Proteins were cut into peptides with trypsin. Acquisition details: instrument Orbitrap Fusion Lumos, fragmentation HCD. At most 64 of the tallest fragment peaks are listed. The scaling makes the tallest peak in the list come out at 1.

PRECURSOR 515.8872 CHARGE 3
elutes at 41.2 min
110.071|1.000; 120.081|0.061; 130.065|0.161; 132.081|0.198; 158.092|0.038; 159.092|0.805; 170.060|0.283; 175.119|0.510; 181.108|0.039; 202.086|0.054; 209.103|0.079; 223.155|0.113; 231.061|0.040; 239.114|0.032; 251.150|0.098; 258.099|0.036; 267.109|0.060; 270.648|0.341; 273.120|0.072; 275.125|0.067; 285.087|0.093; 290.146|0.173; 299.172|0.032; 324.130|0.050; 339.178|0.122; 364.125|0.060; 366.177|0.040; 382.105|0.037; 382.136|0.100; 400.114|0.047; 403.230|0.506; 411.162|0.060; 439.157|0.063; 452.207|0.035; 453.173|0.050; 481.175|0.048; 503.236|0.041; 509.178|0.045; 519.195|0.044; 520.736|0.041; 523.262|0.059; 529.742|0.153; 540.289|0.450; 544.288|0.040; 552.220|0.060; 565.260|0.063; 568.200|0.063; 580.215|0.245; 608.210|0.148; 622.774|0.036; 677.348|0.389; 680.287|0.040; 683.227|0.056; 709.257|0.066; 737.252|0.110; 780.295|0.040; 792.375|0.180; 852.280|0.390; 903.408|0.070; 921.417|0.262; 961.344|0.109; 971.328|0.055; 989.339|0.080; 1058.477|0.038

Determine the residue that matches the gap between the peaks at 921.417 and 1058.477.
That is a gap of 137.060, so it matches histidine (H) (residue mass 137.059).

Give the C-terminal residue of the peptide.
Arginine (R)

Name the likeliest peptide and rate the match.
WDDAHEDHHIDR 0.99

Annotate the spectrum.
110.071: immonium H | 158.092: y(1)-NH3 | 159.092: immonium W | 175.119: y(1) | 181.108: internal-AH-CO | 209.103: internal-AH | 223.155: internal-HI-CO | 231.061: internal-DD | 239.114: internal-HE-CO | 251.150: internal-HI | 267.109: internal-HE | 270.648: y(4)(2+) | 273.120: y(2)-NH3 | 275.125: internal-HH | 290.146: y(2) | 324.130: internal-DAH | 339.178: y(5)(2+) | 364.125: internal-HED-H2O | 366.177: internal-HID | 382.136: internal-HED | 403.230: y(3) | 439.157: internal-DDAH | 452.207: y(7)-H2O(2+) | 453.173: internal-DAHE | 503.236: internal-DHHI | 519.195: internal-HEDH | 520.736: y(8)-H2O(2+) | 523.262: y(4)-NH3 | 529.742: y(8)(2+) | 540.289: y(4) | 565.260: y(9)(2+) | 622.774: y(10)(2+) | 677.348: y(5) | 680.287: y(11)(2+) | 792.375: y(6) | 903.408: y(7)-H2O | 921.417: y(7) | 1058.477: y(8)

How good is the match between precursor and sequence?
Error in ppm: +0.3 (calculated m/z 515.8870).

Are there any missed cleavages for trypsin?
It has none.

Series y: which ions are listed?
y1, y2, y3, y4, y5, y6, y7, y8, y9, y10 and y11.

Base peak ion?
m/z 110.071 = immonium H; the immonium ion of histidine.